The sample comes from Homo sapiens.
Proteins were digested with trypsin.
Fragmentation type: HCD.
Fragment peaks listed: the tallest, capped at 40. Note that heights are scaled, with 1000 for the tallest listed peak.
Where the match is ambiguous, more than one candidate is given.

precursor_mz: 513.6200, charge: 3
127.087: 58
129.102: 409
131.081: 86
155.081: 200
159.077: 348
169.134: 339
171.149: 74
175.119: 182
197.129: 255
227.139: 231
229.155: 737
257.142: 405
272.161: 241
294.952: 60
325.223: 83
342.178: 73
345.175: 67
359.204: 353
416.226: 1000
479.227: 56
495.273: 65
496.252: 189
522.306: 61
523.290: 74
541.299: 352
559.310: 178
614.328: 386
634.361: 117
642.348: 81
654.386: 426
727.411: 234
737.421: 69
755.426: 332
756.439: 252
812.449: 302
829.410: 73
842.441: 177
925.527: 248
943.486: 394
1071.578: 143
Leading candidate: TGLPVKTDITPGPSR, strong, 90%
PTMs: none
Calculated monoisotopic mass: 1537.8464 Da
Mass error: -5.3 ppm
Share of listed intensity explained: 71%
Protein: Basic helix-loop-helix ARNT-like protein 1 (BMAL1, O00327)
Protein's organism: Homo sapiens
Measured neutral mass: 1537.838 Da
Residues whose order the peaks leave open: T1-G2, P4-V5, P13-S14
Assignments:
mz,ion
175.119,y1
359.204,y3
416.226,y4
257.142,y5(2+)
614.328,y6
727.411,y7
842.441,y8
943.486,y9
1071.578,y10
634.361,y12(2+)
159.077,b2
272.161,b3
812.449,b8
925.527,b9
342.178,y3-NH3
495.273,y5-H2O
496.252,y5-NH3
131.081,a2
127.087,internal PG-CO
155.081,internal PG
169.134,internal PV-CO
197.129,internal PV
325.223,internal PVK
345.175,internal KTD
541.299,internal PVKTD
654.386,internal PVKTDI